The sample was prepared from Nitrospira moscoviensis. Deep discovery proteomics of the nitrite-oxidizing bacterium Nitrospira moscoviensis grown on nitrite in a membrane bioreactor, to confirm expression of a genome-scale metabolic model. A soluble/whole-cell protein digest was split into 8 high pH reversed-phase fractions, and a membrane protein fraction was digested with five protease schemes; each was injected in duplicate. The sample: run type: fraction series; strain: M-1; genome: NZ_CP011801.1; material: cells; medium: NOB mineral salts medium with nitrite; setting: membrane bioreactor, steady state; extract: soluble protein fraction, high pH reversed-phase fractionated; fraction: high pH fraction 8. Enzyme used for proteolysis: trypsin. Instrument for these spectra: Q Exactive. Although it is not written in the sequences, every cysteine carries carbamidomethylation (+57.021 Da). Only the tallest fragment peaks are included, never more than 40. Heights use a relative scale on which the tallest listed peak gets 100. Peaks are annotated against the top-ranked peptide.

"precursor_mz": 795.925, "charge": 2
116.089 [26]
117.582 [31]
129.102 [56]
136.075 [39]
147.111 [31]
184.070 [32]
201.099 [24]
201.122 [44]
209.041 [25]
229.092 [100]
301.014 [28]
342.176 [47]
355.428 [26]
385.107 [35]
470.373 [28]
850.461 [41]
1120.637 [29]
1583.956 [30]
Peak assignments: [(147.111, "y1 +K"), (850.461, "y7"), (1120.637, "y10 +AAK"), (229.092, "b2 +NN"), (342.176, "b3 +L"), (129.102, "y1-H2O"), (201.099, "a2"), (136.075, "Imm-Y")]
Possible identities:
* NNLEAAKEVAYQIK	good
Elemental formula: C70H115N19O23; Intensity explained: 55%; Bonds covered: 5 of 13; Species: Nitrospira moscoviensis; Observed mass: 1589.835 Da